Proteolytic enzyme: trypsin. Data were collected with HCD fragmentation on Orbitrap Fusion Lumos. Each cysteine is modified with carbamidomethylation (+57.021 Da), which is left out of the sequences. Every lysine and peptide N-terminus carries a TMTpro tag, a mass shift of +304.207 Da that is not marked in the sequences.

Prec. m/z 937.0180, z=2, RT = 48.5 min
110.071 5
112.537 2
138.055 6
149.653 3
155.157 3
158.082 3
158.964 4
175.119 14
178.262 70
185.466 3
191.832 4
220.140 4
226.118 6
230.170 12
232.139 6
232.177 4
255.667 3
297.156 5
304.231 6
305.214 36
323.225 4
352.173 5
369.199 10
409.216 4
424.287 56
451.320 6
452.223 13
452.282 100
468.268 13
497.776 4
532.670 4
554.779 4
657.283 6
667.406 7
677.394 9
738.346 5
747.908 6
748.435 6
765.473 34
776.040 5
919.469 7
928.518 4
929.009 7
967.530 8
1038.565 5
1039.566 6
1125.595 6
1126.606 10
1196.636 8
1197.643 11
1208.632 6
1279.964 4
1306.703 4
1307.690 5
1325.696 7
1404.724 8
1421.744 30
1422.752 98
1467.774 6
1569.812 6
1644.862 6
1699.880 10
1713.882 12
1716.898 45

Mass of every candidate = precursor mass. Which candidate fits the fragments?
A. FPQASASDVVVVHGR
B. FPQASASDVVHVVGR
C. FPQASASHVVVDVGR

The answer is A, FPQASASDVVVVHGR.

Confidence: firm, 99%
Fragment assignments:
| m/z | ion |
|---|---|
| 175.119 | y1 |
| 232.139 | y2 |
| 369.199 | y3 |
| 468.268 | y4 |
| 765.473 | y7 |
| 967.530 | y9 |
| 1038.565 | y10 |
| 1125.595 | y11 |
| 1196.636 | y12 |
| 1421.744 | y14 |
| 452.282 | b1 |
| 677.394 | b3 |
| 748.435 | b4 |
| 1306.703 | b10 |
| 352.173 | y3-NH3 |
| 1404.724 | y14-NH3 |
| 424.287 | a1 |
| 226.118 | PQ internal |
| 297.156 | PQA internal |
| 110.071 | imm H |
| 305.214 | intact tag |
| 1039.566 | y10 iso1 |
| 1197.643 | y12 iso1 |